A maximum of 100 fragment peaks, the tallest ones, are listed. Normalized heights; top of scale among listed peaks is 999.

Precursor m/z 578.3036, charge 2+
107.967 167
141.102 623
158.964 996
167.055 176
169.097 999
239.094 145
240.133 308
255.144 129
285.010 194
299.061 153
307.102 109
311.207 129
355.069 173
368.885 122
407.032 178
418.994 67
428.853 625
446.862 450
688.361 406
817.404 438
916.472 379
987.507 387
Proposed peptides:
1. APAVESELSPR (confidence 90%)
PTMs: none
Monoisotopic mass: 1154.5932 Da
Mass error: -0.4 ppm
Intensity explained: 50%
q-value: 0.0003
Source protein: Murinoglobulin-1 (Mug1, Q03626)
Residues: 699-709
Measured neutral mass: 1154.593 Da
Peaks accounted for: a2 = 141.102, b2 = 169.097, b3 = 240.133, y2-17 = 255.144, y6 = 688.361, y7 = 817.404, y8 = 916.472, y9 = 987.507

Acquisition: The sample is from Rattus norvegicus. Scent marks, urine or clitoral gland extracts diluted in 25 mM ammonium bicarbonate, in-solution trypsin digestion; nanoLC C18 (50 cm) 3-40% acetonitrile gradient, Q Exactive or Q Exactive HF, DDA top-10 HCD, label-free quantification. enzyme=trypsin.